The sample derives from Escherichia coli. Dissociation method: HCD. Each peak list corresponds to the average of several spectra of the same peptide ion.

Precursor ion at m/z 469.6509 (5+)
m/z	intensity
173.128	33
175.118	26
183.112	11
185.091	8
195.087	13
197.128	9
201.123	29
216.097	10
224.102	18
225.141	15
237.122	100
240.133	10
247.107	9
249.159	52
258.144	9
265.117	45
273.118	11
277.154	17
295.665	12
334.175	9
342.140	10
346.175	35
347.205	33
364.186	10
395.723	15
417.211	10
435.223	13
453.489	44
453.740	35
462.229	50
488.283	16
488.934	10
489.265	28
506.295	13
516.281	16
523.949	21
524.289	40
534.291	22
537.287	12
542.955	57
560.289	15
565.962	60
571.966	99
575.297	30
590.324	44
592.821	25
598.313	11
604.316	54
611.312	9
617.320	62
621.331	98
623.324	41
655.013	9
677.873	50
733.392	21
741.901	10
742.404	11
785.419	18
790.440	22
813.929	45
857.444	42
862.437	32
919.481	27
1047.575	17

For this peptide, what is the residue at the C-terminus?
It is arginine (R).

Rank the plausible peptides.
VTYLGPSGSQIGHKESIKDTAR 0.99

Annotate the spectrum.
175.12 y_1+ | 347.21 y_3+ | 462.23 y_4+ | 590.32 y_5+ | 295.67 y_5++ | 790.44 y_7+ | 395.72 y_7++ | 919.48 y_8+ | 1047.58 y_9+ | 524.29 y_9++ | 592.82 y_10++ | 621.33 y_11++ | 677.87 y_12++ | 741.90 y_13++ | 785.42 y_14++ | 523.95 y_14+++ | 813.93 y_15++ | 542.96 y_15+++ | 857.44 y_16++ | 571.97 y_16+++ | 604.32 y_17+++ | 623.32 y_18+++ | 201.12 b_2+ | 364.19 b_3+ | 534.29 b_5+ | 733.39 y_13-NH3++ | 183.11 b_2-H2O+ | 346.18 b_3-H2O+ | 516.28 b_5-H2O+ | 173.13 a_2+ | 506.30 a_5+ | 185.09 int(PS) | 195.09 int(GH) | 216.10 int(SQ) | 237.12 int(TY-CO) | 240.13 int(KE-H2O) | 247.11 int(TY-H2O) | 249.16 int(YL-CO) | 258.14 int(KE) | 265.12 int(TY) | 273.12 int(GSQ) | 277.15 int(YL) | 334.18 int(YLG) | 435.22 int(TYLG) | 742.40 y_13++ isotope

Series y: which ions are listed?
y1, y3, y4, y5, y7, y8, y9, y10, y11, y12, y13, y14, y15, y16, y17 and y18.

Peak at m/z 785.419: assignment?
Ion: y_14++. m/z: 785.419. Corresponds to the last 14 residues (SQIGHKESIKDTAR), charge 2+.

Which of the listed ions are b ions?
b2, b3 and b5.

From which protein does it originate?
Ornithine carbamoyltransferase subunit I (argI, P04391), residues 74 to 95 (not unique: other genes encoding it, 1).